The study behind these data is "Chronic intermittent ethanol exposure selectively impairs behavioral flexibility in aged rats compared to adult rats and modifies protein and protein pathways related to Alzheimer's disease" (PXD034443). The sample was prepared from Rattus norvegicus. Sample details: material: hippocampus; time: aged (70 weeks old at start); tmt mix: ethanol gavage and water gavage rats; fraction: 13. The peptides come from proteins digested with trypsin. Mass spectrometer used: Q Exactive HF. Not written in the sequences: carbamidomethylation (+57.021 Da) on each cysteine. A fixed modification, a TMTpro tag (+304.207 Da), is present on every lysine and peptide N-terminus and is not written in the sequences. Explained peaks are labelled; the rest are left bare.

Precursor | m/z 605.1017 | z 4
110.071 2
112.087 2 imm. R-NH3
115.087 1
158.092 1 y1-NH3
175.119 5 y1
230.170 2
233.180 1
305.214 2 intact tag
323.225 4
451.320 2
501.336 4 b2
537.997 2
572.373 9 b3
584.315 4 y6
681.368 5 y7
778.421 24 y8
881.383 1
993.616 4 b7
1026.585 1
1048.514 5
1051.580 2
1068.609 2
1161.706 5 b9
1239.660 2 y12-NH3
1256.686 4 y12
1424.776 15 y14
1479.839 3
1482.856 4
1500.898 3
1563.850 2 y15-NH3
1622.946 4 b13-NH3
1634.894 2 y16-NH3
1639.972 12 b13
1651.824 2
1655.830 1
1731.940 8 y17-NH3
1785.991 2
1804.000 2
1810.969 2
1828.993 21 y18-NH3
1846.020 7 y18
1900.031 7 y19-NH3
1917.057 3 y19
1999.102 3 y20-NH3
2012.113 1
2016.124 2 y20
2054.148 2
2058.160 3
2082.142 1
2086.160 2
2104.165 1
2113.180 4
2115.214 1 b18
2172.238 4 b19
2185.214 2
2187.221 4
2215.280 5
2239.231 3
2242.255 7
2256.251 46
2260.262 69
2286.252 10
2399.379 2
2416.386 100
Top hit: PVAPPARPAPPQRPPPPSGAR
Estimated probability: 0.99
Mods: only the fixed ones; Mass error: +0.0 ppm; Cleavages seen: 11 of 20; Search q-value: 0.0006; Source protein: Synaptojanin-1 (Synj1, Q62910); Protein's organism: Rattus norvegicus; Residues whose order the peaks leave open: P4-R7, P8-A9, P10-R13, P16-S18